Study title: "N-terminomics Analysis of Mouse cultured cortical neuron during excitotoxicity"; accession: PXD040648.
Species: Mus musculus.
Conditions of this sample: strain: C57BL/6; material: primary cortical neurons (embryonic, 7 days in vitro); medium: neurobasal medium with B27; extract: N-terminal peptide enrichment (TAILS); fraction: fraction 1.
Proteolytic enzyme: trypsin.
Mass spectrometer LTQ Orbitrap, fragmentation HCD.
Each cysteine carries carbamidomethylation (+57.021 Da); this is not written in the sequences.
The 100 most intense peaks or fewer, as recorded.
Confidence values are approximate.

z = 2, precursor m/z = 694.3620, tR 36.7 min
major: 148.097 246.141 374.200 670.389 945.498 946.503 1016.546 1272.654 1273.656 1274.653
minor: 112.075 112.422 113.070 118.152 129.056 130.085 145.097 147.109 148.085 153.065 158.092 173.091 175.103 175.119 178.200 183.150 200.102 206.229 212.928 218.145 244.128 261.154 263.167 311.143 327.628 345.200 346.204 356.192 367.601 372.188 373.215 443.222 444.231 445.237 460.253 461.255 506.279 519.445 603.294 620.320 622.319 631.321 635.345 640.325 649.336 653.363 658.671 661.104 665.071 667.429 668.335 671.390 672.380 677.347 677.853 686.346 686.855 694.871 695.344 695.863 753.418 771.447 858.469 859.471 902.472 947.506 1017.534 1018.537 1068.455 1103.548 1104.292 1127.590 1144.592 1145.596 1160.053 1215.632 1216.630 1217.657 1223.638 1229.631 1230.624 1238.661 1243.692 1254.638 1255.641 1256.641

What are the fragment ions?
y1 +R: 175.12
y3 +PT: 373.22
y4 +S: 460.25
y6 +PL: 670.39
y7 +T: 771.45
y8 +S: 858.47
y9 +S: 945.50
y10 +A: 1016.55
y11 +Q: 1144.59
y12 +A: 1215.63
y13 +G: 1272.65
b2 +[Dimethyl]-SG: 173.09
b3 +A: 244.13
b4 +Q: 372.19
b5 +A: 443.22
y1-NH3: 158.09
y3-NH3: 356.19
y6-NH3: 653.36
y7-H2O: 753.42
y13-H2O: 1254.64
y13-NH3: 1255.64
a2: 145.10
int. AQ: 200.10
y4 isotope: 461.26
y6 isotope: 671.39
y8 isotope: 859.47
y9 isotope: 946.50
y9 2nd isotope: 947.51
y11 isotope: 1145.60
y12 isotope: 1216.63
y13-NH3 isotope: 1256.64
y13 isotope: 1273.66
y13 2nd isotope: 1274.65

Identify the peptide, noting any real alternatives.
[Dimethyl]-SGAQASSTPLSPTR
How sure: 90%

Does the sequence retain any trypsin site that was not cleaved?
No, none.

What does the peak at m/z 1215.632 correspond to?
m/z 1215.632 is identified as y12, representing the last 12 residues (AQASSTPLSPTR), charge 1+.

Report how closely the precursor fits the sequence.
From the calculated m/z, 694.3624, an error of -0.6 ppm follows.

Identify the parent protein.
Prelamin-A/C (Lmna, P48678), residues 12 to 25.